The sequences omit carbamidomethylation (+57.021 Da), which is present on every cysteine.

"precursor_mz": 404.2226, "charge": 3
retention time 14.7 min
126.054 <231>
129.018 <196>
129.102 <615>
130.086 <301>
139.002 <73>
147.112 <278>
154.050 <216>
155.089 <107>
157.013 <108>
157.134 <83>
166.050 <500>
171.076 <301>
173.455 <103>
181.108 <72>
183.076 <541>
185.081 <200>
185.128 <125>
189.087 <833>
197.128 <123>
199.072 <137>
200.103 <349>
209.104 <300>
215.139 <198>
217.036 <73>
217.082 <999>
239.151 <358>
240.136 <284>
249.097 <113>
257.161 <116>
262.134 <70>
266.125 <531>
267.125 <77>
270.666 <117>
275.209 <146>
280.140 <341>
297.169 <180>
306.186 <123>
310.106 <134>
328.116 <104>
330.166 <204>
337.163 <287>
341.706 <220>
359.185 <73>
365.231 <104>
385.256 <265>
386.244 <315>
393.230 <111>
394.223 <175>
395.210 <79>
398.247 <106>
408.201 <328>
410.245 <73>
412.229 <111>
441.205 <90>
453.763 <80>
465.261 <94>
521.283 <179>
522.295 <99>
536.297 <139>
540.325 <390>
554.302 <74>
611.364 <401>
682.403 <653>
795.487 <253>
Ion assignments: 682.403 (y_6), 129.102 (y_1-H2O), 183.076 (b_2-NH3), 611.364 (y_5), 540.325 (y_4), 200.103 (b_2), 280.140 (AAH internal), 408.201 (AAHQ internal), 386.244 (y_3-NH3), 130.086 (y_1-NH3), 337.163 (AHQ internal), 147.112 (y_1), 385.256 (y_3-H2O), 795.487 (y_7), 341.706 (y_6 2+), 330.166 (SEL internal), 394.223 (HQK internal), 275.209 (y_2), 306.186 (y_5 2+), 270.666 (y_4 2+), 398.247 (y_7 2+), 465.261 (AHQK internal), 453.763 (y_8-H2O 2+)
Shortlist:
#1 AQSELAAHQKK | 99%
Formula: C51H87N17O17 | Calculated mass: 1209.6466 Da | Precursor error: -0.5 ppm | Bonds covered: 7 of 10 | Protein match: Proteasome subunit alpha type-1 (Psma1, Q9R1P4) | Observed mass: 1209.646 Da | Order not shown by the fragments: A1-Q2, S3-E4, H8-Q9

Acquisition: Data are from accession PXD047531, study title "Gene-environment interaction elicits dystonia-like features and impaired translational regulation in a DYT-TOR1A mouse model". Organism(s): Mus musculus. The sample: material: cerebral cortex; treatment: naive (no nerve injury); fraction: 5. The digesting enzyme was trypsin. Fragmentation was carried out by HCD, with Orbitrap Fusion as the instrument.